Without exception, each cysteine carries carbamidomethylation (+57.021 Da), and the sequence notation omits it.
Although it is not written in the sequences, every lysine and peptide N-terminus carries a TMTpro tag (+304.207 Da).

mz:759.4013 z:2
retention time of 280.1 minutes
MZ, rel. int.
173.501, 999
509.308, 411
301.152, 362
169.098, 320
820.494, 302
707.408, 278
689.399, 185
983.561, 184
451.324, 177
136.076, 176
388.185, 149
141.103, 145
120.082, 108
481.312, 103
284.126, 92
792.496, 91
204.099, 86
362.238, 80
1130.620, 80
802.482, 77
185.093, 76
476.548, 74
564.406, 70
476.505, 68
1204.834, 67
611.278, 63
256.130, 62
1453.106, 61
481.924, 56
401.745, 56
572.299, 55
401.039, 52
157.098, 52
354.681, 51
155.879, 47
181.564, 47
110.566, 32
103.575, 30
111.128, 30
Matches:
* GFPTIYFSPAN	99%
Molecular formula: C67[13C]7H105N13[15N]2O19; Monoisotopic mass: 1516.7887 Da; Backbone bonds with an ion: 8 of 10; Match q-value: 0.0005; Source protein: Protein disulfide-isomerase A3 (Pdia3, P27773); Observed mass: 1516.788 Da
Ions assigned:
509.308 b2+
301.152 y3+
169.098 internal-PA
820.494 b5+
707.408 b4+
689.399 b4-H2O+
983.561 b6+
136.076 immonium Y
388.185 y4+
141.103 internal-PA-CO
120.082 immonium F
481.312 a2+
284.126 y3-NH3+
792.496 a5+
204.099 y2+
362.238 b1+
1130.620 b7+
802.482 b5-H2O+
185.093 internal-SP
256.130 internal-SPA
157.098 internal-SP-CO

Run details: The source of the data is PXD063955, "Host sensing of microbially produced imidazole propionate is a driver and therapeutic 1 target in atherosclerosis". The sample was prepared from Mus musculus. Protein digestion was performed with trypsin. Acquired on Orbitrap Fusion with HCD.